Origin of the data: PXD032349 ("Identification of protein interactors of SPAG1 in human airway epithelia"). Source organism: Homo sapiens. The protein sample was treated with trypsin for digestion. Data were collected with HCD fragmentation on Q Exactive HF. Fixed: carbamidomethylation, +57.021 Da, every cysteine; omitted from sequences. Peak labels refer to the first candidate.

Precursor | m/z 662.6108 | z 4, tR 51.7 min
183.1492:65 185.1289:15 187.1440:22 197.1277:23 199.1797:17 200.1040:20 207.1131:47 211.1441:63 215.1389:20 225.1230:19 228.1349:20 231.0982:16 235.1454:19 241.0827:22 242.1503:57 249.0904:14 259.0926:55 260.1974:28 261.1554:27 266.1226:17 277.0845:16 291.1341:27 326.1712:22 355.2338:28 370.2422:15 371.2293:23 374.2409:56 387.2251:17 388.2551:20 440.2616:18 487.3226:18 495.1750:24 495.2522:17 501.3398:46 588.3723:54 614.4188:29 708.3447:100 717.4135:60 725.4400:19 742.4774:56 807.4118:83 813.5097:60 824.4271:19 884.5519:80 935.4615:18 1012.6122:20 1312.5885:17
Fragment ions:
b2	228.1349
y2	260.1974
int(LIQ)	355.2338
y3-H2O	370.2422
y3-NH3	371.2293
y3	388.2551
y4	501.3398
y5	614.4188
b7	708.3447
y6	742.4774
b8	807.4118
y7	813.5097
y8	884.5519
b9	935.4615
y9	1012.6122
b12	1312.5885
Top hit: NLHQSGAVQTM[Oxidation]EPLIQAAQLLQLK (confidence 99%)
Mods: oxidation on M11
Monoisotopic mass: 2646.4163 Da
Precursor error: -0.8 ppm
Matched intensity: 42%
Bonds covered: 13 of 23
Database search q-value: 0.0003
Stretches of unproven order: N1-L2, H3-A7, T10-E12, P13-I15, L23-K24